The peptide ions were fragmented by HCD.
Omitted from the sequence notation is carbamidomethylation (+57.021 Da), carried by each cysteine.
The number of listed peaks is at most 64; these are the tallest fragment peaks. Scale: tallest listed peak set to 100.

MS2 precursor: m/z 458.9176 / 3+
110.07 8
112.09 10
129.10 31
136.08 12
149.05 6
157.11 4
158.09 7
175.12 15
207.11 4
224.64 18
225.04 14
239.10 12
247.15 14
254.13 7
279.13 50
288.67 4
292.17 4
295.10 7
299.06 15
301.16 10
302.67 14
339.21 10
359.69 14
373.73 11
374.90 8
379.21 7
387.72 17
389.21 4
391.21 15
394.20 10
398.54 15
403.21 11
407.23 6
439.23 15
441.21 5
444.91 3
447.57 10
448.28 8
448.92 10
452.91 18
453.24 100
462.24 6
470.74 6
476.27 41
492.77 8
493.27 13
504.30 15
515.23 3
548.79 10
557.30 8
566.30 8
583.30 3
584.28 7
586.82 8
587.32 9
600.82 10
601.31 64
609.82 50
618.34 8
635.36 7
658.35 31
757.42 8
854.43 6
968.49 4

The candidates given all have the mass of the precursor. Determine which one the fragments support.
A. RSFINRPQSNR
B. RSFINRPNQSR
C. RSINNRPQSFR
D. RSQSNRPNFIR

Choice B, RSFINRPNQSR. Ion types: b and y; matched: 12 for A, 14 for B, 4 for C and 5 for D.

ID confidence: 0.99
Fragment assignments: 175.12: y1, 601.31: y5, 301.16: y5(2+), 757.42: y6, 379.21: y6(2+), 492.77: y8(2+), 566.30: y9(2+), 609.82: y10(2+), 391.21: b3, 618.34: b5, 387.72: b6(2+), 493.27: b8(2+), 557.30: b9(2+), 600.82: b10(2+), 157.11: y1-H2O, 158.09: y1-NH3, 583.30: y5-H2O, 584.28: y5-NH3, 854.43: y7-NH3, 548.79: b9-NH3(2+), 452.91: prec-H2O(3+), 453.24: prec-NH3(3+), 462.24: int SFIN, 112.09: imm R-NH3